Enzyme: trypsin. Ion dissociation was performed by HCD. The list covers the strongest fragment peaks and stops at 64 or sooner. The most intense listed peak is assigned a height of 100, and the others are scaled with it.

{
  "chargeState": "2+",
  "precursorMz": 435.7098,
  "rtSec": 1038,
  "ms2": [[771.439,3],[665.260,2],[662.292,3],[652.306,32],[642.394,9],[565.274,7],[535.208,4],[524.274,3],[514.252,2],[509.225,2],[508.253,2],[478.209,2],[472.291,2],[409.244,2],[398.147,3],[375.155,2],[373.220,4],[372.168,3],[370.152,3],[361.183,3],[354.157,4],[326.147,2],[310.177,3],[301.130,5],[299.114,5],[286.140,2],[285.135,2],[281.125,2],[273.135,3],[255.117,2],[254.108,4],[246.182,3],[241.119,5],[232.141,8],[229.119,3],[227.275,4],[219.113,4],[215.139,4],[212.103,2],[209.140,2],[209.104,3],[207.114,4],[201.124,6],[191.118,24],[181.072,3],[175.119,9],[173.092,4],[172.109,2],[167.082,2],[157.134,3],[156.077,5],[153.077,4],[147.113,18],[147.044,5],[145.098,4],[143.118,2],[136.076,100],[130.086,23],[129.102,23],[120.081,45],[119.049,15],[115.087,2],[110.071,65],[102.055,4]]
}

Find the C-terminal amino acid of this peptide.
That is arginine (R).

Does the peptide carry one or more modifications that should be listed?
None.

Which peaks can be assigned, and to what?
[(102.055, "immonium E"), (120.081, "immonium F"), (175.119, "y1"), (191.118, "a2"), (219.113, "b2"), (232.141, "y2"), (361.183, "y3"), (508.253, "y4"), (565.274, "y5"), (652.306, "y6")]

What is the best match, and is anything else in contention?
- AFSGFEGR: almost certain